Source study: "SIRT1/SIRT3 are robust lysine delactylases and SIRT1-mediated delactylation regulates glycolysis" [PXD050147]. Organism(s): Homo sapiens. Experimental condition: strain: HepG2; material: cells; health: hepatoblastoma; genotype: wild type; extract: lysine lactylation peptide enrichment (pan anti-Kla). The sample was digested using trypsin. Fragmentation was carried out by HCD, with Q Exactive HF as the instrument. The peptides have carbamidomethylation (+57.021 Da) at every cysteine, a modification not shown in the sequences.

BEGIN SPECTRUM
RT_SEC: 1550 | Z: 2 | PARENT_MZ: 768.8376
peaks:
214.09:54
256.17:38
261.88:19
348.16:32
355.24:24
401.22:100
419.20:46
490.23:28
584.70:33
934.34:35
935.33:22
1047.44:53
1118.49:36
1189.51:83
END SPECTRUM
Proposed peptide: K(lac)M(ox)AALECEDPER
Chance of being right: 40%
Lower-ranked matches: nothing close
Fragment annotation:
- y3, 401.22
- y10, 1189.51
- y8, 1047.44
- b3, 419.20
- internal AAL, 256.17
- y9, 1118.49
- y7, 934.34
- b2, 348.16
- b4, 490.23